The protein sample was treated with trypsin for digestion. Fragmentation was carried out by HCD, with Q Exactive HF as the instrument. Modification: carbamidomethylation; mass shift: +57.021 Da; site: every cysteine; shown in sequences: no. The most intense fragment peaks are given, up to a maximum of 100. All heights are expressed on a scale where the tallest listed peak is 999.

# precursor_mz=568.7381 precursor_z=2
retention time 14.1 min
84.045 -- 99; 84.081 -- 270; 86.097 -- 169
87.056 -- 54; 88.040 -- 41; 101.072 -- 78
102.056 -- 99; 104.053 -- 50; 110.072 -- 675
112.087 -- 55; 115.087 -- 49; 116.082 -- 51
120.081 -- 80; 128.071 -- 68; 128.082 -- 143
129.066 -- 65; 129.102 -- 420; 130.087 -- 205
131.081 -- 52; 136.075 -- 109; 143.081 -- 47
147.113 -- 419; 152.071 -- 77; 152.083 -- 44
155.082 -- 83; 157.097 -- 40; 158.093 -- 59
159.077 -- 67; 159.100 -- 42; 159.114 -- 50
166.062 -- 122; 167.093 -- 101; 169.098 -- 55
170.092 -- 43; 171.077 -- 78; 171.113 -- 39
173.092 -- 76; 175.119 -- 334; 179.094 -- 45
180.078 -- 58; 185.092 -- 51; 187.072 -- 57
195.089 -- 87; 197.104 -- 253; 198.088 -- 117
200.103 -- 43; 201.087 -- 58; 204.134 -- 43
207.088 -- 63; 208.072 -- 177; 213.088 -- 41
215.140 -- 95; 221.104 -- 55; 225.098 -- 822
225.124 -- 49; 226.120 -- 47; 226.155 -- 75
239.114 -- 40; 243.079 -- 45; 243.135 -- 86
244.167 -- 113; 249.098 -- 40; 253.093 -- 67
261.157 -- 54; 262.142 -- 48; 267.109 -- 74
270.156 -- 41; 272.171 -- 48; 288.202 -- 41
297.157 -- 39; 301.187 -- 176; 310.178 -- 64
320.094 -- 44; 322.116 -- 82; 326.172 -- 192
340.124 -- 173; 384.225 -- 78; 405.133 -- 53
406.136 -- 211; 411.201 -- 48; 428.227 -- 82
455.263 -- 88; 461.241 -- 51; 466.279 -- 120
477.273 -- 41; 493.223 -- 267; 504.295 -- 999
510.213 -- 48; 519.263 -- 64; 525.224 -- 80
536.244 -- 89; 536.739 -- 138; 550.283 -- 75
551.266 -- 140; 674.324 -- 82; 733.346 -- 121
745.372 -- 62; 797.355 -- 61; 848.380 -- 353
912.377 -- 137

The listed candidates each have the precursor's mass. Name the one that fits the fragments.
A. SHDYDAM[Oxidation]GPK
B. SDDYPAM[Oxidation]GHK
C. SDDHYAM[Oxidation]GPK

A
Matched b and y ions per candidate: 9 for A, 2 for B and 5 for C.

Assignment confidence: 99%
Assigned peaks: b2 at 225.098; imm(H) at 110.072; y1-H2O at 129.102; y1 at 147.113; y8-CH4SO at 848.380; imm(K-NH3) at 84.081; y9-CH4SO²⁺ at 493.223; a2 at 197.104; y1-NH3 at 130.087; y3 at 301.187; b3 at 340.124; precursor-CH4SO²⁺ at 536.739; y8 at 912.377; y2 at 244.167; imm(Y) at 136.075; y5-CH4SO at 455.263; b3-H2O at 322.116; y9²⁺ at 525.224; y4-CH4SO at 384.225; y2-H2O at 226.155; y5 at 519.263; b2-H2O at 207.088; y7 at 797.355; imm(M) at 104.053; imm(D) at 88.040